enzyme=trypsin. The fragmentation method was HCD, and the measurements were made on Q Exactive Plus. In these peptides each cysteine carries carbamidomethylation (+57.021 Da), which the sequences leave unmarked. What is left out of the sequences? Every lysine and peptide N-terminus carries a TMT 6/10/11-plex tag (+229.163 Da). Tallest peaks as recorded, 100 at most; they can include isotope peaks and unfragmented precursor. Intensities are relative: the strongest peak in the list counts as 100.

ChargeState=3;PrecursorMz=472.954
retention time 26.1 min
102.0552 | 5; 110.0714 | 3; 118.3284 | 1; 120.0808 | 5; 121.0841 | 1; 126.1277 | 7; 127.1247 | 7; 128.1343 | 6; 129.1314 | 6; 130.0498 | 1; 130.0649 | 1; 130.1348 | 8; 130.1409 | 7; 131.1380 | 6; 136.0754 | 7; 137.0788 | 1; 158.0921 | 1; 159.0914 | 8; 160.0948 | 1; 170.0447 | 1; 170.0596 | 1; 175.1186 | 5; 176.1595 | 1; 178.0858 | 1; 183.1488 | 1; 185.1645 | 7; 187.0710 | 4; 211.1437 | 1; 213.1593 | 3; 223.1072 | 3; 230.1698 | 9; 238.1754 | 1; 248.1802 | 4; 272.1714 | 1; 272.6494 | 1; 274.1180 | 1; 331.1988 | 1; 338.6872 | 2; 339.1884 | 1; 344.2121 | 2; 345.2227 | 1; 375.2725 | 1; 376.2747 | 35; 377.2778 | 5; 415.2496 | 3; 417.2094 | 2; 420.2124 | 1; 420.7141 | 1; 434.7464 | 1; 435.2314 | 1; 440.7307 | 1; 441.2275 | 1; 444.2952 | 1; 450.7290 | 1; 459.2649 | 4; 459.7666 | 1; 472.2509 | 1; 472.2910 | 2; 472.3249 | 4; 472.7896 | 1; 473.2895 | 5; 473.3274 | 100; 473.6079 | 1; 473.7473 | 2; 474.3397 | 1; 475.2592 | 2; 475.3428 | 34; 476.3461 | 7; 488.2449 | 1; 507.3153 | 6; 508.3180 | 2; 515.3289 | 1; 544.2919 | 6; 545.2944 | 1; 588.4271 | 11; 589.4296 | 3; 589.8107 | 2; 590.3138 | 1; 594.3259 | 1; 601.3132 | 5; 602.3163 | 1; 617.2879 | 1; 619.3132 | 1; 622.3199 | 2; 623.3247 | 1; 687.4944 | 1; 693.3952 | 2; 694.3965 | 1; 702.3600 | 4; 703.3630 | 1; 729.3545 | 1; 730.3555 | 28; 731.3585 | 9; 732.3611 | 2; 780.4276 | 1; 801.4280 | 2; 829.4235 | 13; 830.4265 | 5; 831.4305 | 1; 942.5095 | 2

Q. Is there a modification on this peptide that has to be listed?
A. Modifications to report: none.

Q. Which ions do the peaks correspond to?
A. y1 at 376.27; y2 at 475.34; y2++ at 238.18; y3 at 588.43; y4 at 687.49; b1 at 344.21; b2 at 415.25; b3 at 544.29; b4 at 601.31; b5 at 730.36; b6 at 829.42; b7 at 942.51; a5 at 702.36; a6 at 801.43; VI-CO internal at 185.16; EG internal at 187.07; VI internal at 213.16; imm(E) at 102.06; cleaved tag at 230.17; tag reporter at 126.13; tag reporter at 127.12; tag reporter at 128.13; tag reporter at 129.13; tag reporter at 130.13; tag reporter at 130.14; tag reporter at 131.14; y1 isotope at 377.28; y2 isotope at 476.35; b3 isotope at 545.29; y3 isotope at 589.43; b4 isotope at 602.32; a5 isotope at 703.36; b5 isotope at 731.36; b5 2nd isotope at 732.36; b6 isotope at 830.43; b6 2nd isotope at 831.43

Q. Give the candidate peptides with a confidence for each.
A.
  NAEGEVIVK: confident

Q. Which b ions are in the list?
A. b1, b2, b3, b4, b5, b6 and b7.

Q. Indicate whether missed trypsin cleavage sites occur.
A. Count: 0.